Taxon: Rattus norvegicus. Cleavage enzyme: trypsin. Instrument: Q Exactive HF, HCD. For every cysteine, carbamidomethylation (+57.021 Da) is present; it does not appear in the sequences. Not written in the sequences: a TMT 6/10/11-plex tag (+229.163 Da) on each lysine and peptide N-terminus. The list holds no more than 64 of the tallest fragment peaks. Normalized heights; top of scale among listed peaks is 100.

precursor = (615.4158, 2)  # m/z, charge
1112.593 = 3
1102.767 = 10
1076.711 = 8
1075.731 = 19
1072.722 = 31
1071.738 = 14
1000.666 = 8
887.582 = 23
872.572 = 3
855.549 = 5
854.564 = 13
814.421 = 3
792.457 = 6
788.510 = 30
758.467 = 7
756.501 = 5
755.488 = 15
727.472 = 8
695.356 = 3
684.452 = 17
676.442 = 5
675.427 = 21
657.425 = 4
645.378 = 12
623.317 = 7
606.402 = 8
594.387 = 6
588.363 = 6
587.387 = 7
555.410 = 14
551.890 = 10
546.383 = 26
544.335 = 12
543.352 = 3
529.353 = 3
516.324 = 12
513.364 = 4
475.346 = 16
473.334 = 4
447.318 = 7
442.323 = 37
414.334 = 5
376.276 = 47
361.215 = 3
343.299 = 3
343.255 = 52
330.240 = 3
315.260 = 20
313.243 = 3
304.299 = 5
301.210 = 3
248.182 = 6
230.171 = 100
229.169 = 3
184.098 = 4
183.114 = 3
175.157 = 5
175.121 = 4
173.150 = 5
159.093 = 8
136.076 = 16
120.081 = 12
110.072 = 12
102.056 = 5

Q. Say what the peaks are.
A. {"y1": 376.276, "y2": 475.346, "y3": 546.383, "y4": 675.427, "y5": 788.510, "y6": 887.582, "b1": 343.255, "b2": 442.323, "b3": 555.410, "b4": 684.452, "b5": 755.488, "b6": 854.564, "y3-17": 529.353, "a1": 315.260, "a2": 414.334, "immonium E": 102.056, "cleaved tag": 230.171}

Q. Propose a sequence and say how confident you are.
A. LVLEAVK, 99%

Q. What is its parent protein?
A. Torsin-3A (Tor3a, Q5M936), residues 141 to 147; the same sequence is also encoded elsewhere (other genes: 1).